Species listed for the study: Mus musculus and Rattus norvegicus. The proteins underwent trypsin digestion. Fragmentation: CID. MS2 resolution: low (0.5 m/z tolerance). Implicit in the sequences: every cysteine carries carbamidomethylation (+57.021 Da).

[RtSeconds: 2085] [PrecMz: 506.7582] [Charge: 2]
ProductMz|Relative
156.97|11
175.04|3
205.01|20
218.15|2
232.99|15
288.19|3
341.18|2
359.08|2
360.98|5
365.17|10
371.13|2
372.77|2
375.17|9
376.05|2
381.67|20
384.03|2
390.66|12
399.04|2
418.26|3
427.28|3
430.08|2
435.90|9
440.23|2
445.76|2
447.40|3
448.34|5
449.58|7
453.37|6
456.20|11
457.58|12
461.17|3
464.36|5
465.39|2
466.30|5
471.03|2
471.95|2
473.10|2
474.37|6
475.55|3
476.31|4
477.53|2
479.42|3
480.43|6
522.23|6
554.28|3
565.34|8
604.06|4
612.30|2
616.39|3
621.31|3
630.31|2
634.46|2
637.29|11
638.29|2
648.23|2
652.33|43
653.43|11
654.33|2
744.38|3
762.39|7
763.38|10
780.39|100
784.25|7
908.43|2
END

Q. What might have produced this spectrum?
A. MTNAFSTLK, 90%

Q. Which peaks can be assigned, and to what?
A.
780.39 y7
652.33 b6
205.01 a2
381.67 y7-H2O++
232.99 b2
390.66 y7++
653.43 b6 M+1
763.38 y7-NH3
565.34 b5
762.39 y7-H2O
448.34 y4
418.26 b4

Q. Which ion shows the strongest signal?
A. The ion y7 accounts for m/z 780.39: the last 7 residues (NAFSTLK), charge 1+.

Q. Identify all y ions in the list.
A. y4 and y7.

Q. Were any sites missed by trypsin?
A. No site was missed.

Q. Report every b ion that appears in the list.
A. b2, b4, b5 and b6.